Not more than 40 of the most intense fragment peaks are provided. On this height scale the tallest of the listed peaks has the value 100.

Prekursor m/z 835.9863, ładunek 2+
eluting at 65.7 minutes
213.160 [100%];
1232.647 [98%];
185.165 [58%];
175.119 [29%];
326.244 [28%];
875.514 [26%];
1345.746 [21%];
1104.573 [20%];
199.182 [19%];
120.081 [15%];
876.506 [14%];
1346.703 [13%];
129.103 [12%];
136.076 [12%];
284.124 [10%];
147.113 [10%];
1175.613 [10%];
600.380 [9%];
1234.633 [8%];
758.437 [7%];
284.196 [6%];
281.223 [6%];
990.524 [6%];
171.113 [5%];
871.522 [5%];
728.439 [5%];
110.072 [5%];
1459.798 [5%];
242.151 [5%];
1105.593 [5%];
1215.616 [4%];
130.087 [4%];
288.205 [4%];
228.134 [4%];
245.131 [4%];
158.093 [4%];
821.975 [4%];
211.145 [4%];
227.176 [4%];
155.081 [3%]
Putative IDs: {"LVIIGANDFQAQLIR": 0.99}
Modified residues: none | Molecular formula: C76H127N21O21 | Precursor mass error: +3.9 ppm
Fragment ions:
- b2, 213.16
- y11, 1232.65
- a2, 185.17
- y1, 175.12
- b3, 326.24
- y7, 875.51
- y12, 1345.75
- y9, 1104.57
- internal II-CO, 199.18
- imm. F, 120.08
- y10, 1175.61
- y5, 600.38
- internal IIG, 284.20
- y8, 990.52
- internal IG, 171.11
- y6, 728.44
- internal QL, 242.15
- y11-NH3, 1215.62
- y2, 288.21
- y1-NH3, 158.09
- internal II, 227.18

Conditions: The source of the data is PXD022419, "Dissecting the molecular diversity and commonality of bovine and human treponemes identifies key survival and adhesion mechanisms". Conditions of this sample: material: cell pellet. Proteins were cut into peptides with trypsin. Mass spectrometer: Q Exactive.